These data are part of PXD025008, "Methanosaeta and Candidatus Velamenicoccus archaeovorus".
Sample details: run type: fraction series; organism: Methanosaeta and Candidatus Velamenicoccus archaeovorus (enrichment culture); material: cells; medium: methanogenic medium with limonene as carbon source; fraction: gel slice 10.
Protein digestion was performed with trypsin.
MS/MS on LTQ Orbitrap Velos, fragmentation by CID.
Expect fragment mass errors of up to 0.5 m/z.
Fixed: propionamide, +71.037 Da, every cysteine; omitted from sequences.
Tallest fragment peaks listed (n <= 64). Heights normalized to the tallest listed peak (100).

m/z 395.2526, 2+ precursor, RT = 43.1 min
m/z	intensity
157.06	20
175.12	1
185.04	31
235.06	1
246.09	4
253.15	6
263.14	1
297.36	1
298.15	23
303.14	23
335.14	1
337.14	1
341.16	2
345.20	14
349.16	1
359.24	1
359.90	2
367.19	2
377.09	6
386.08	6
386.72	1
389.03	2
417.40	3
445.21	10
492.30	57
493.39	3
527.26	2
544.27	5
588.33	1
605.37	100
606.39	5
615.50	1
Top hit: ALLFVAR [almost certain, 99%]
PTMs: none; Chemical formula: C38H64N10O8; Theoretical neutral mass: 788.4909 Da; Precursor mass error: -0.3 ppm; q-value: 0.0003
Annotated peaks: 246.09 [y2 +AR], 345.20 [y3 +V], 492.30 [y4 +F], 605.37 [y5 +L], 303.14 [y5++], 359.90 [y6++ +L], 185.04 [b2 +AL], 298.15 [b3 +L], 445.21 [b4 +F], 544.27 [b5 +V], 527.26 [b5-NH3], 157.06 [a2 or y1-H2O], 493.39 [y4 isotope], 606.39 [y5 isotope]